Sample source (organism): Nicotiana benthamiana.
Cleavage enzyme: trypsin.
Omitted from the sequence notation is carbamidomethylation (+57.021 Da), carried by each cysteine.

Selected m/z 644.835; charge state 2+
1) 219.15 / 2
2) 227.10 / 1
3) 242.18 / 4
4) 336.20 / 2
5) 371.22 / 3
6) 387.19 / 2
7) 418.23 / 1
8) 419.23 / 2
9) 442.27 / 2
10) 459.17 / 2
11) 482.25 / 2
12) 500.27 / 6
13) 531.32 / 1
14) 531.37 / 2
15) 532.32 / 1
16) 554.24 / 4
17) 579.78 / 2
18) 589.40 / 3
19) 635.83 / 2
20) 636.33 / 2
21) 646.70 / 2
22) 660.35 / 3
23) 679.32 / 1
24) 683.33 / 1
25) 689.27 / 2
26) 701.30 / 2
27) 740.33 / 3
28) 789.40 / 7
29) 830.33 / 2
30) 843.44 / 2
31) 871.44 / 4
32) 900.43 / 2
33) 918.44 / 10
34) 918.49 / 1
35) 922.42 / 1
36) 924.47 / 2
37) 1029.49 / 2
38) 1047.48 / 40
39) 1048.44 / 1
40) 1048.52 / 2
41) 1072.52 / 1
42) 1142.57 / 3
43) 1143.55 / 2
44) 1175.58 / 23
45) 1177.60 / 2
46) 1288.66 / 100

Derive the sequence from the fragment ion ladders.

With a charge of 2+, the precursor at m/z 644.835 amounts to 1287.655 Da as a neutral molecule.

With water plus a proton (19.018) as the starting point, the y ladder from the C-terminus reads:
y ion 418.23: +399.21 = residues left unassigned
y ion 531.32: +113.09 = L/I
y ion 660.35: +129.03 = E
y ion 789.40: +129.05 = E
y ion 918.44: +129.04 = E
y ion 1047.48: +129.04 = E
y ion 1175.58: +128.10 = K
Last y ion to MH+: 113.08 = L/I

For the b series, read from the N-terminus and start from a proton (1.007):
b2 242.18: +241.17 = possibly K + L/I
b3 371.22: +129.04 = E
b4 500.27: +129.05 = E
b ion 871.44: +371.17 = residues left unassigned
b ion 1142.57: +271.13 = possibly D + R
The last b ion falls 128.08 short of MH+ minus water, which corresponds to K

So far the sequence reads LKEEEEL(271.13 Da)K, with masses in place of the unread parts. Each L may be isoleucine.

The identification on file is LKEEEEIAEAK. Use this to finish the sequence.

271.13 = AEA (calculated 271.117)
Whole peptide: calculated 1287.656 Da, measured 1287.655.

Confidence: high, 99%
Matched peaks:
b2	242.18
b3	371.22
internal KEE	387.19
y4	418.23
b4-H2O	482.25
b4	500.27
y5	531.32
y10-NH3++	579.78
precursor-H2O++	635.83
precursor-NH3++	636.33
y6	660.35
b6-H2O	740.33
y7	789.40
a7	843.44
b7	871.44
y8-H2O	900.43
y8	918.44
b8-H2O	924.47
y9-H2O	1029.49
y9	1047.48
b10	1142.57
y10	1175.58
precursor	1288.66